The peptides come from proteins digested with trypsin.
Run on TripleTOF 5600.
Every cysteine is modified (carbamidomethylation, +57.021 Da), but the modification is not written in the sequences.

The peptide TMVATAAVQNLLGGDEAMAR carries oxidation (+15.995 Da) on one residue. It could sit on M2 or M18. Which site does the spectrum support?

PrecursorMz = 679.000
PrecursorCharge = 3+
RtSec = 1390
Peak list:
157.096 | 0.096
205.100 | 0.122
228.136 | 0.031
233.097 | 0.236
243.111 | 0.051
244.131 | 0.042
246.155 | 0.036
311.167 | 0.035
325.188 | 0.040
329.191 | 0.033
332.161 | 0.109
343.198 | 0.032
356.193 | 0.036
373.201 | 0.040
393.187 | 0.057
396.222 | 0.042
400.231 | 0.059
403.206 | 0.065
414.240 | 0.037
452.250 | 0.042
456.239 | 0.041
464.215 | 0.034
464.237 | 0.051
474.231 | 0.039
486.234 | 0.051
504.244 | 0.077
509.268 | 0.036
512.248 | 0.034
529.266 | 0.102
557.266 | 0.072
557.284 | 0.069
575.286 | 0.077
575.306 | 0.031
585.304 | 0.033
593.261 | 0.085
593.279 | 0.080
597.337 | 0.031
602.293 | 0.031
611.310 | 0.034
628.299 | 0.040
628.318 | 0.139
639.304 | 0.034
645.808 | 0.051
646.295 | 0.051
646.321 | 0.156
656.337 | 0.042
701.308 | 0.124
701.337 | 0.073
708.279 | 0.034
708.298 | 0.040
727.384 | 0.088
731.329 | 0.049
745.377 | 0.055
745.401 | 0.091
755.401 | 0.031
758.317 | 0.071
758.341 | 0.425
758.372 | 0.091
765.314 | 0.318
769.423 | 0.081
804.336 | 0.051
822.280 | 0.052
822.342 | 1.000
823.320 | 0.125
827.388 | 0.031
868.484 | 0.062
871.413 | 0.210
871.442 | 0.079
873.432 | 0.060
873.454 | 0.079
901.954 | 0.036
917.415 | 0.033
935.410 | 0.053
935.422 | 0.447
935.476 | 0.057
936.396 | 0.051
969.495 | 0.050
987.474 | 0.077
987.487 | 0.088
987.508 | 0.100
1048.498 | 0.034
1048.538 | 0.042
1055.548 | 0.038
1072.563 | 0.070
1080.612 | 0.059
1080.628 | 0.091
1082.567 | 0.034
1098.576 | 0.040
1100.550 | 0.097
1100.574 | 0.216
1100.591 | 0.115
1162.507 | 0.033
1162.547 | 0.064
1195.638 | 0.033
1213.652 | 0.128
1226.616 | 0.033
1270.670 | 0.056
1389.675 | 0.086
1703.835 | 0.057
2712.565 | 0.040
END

site: M18 | peptide: TMVATAAVQNLLGGDEAM[Oxidation]AR. The signal assigned to y7 at 765.314, y8 at 822.342 and y9 at 935.422 is compatible with M18 and not with M2.

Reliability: almost certain, 99%
Annotation:
| m/z | ion |
|---|---|
| 246.155 | y2 |
| 393.187 | y3 |
| 464.237 | y4 |
| 593.279 | y5 |
| 708.298 | y6 |
| 765.314 | y7 |
| 822.342 | y8 |
| 935.422 | y9 |
| 1048.498 | y10 |
| 1162.547 | y11 |
| 645.808 | y12++ |
| 1389.675 | y13 |
| 1703.835 | y17 |
| 901.954 | y18++ |
| 233.097 | b2 |
| 332.161 | b3 |
| 403.206 | b4 |
| 504.244 | b5 |
| 575.286 | b6 |
| 646.321 | b7 |
| 745.401 | b8 |
| 873.454 | b9 |
| 987.487 | b10 |
| 1100.574 | b11 |
| 1213.652 | b12 |
| 1270.670 | b13 |
| 329.191 | y3-CH4SO |
| 400.231 | y4-CH4SO |
| 529.266 | y5-CH4SO |
| 758.341 | y8-CH4SO |
| 804.336 | y8-H2O |
| 871.413 | y9-CH4SO |
| 917.415 | y9-H2O |
| 1226.616 | y12-CH4SO |
| 486.234 | b5-H2O |
| 557.266 | b6-H2O |
| 628.318 | b7-H2O |
| 727.384 | b8-H2O |
| 969.495 | b10-H2O |
| 1082.567 | b11-H2O |
| 1195.638 | b12-H2O |
| 205.100 | a2 |
| 228.136 | int(VQ) |
| 243.111 | int(QN) |
| 244.131 | int(ATA) |
| 343.198 | int(VATA) |
| 356.193 | int(QNL) |